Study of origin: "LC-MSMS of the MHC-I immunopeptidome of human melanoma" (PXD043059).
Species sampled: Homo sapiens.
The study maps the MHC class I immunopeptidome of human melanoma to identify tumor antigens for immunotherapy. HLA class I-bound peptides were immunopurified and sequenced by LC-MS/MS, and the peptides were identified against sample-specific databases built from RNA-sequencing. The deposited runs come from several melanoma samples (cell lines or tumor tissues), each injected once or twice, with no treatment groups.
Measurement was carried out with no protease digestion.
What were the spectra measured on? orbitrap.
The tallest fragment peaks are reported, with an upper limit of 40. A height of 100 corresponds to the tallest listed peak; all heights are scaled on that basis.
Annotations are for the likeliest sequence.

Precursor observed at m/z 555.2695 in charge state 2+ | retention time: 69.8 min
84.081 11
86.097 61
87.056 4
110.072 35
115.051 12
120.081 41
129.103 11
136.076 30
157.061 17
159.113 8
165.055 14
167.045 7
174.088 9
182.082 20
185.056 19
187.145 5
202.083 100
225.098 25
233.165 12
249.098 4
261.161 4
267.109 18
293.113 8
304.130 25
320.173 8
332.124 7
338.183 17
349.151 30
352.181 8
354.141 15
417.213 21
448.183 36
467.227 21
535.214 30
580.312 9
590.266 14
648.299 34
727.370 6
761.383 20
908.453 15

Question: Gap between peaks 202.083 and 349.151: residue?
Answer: A residue mass of 147.068, that of phenylalanine (F), matches the observed gap of 147.068.

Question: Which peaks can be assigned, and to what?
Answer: 86.097: imm. L/I; 87.056: imm. N; 110.072: imm. H; 120.081: imm. F; 136.076: imm. Y; 174.088: a2+; 182.082: y1+; 185.056: b2-NH3+; 202.083: b2+; 225.098: int(SH); 233.165: int(FL-CO); 249.098: int(HE-H2O); 261.161: int(FL); 267.109: int(HE); 293.113: y2-H2O+; 320.173: int(LSH-H2O); 332.124: b3-NH3+; 338.183: int(LSH); 349.151: b3+; 354.141: int(SHE); 448.183: y3+; 467.227: int(LSHE); 535.214: y4+; 648.299: y5+; 761.383: y6+; 908.453: y7+

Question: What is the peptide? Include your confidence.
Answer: SNFLLSHEY, 99%

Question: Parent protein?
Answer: Nucleolar pre-ribosomal-associated protein 1 (URB1, O60287), residues 1753 to 1761.

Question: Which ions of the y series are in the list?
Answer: y1, y3, y4, y5, y6 and y7.

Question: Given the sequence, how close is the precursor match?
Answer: Calculated m/z: 555.2667; error: +5.0 ppm.